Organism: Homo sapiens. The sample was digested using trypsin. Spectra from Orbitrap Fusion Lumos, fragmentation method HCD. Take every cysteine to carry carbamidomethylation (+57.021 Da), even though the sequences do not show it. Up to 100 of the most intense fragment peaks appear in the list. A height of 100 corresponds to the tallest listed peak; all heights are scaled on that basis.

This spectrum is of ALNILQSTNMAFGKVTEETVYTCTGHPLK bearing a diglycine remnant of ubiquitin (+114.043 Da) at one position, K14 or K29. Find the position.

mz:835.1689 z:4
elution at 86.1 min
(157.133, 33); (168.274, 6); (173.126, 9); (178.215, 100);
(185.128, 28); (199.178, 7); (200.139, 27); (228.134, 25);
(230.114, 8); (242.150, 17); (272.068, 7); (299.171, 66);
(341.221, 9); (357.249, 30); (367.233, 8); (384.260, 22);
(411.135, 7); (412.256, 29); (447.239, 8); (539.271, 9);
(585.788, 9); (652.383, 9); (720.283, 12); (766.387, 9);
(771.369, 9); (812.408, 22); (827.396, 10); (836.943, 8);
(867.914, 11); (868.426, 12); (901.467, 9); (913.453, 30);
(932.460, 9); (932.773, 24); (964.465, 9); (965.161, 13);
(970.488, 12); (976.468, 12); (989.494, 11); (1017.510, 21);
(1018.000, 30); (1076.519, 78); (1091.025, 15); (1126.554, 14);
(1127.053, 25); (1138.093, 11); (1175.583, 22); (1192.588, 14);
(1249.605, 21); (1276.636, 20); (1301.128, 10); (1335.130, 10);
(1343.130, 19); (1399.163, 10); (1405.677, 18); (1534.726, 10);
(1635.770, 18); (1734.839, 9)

It is K14, and not K29, that fits y3+ at 357.249, y8+ at 913.453 and y9+ at 1076.519. The modification sits at K14, so the peptide is ALNILQSTNMAFGK[+114.0429]VTEETVYTCTGHPLK.

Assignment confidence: 0.99
Peak identities: y3+ (357.249); y6+ (652.383); y7+ (812.408); y8+ (913.453); y9+ (1076.519); y10+ (1175.583); y11+ (1276.636); y12+ (1405.677); y13+ (1534.726); y14+ (1635.770); y15+ (1734.839); y15++ (867.914); y17++ (1017.510); y18++ (1091.025); y19++ (1126.554); y23++ (1343.130); b2+ (185.128); b3+ (299.171); b4+ (412.256); b23-NH3++ (1335.130); a2+ (157.133); a4+ (384.260); internal LN-CO (200.139); internal LN (228.134); internal LQ (242.150); internal LNI (341.221); y19++ 13C (1127.053)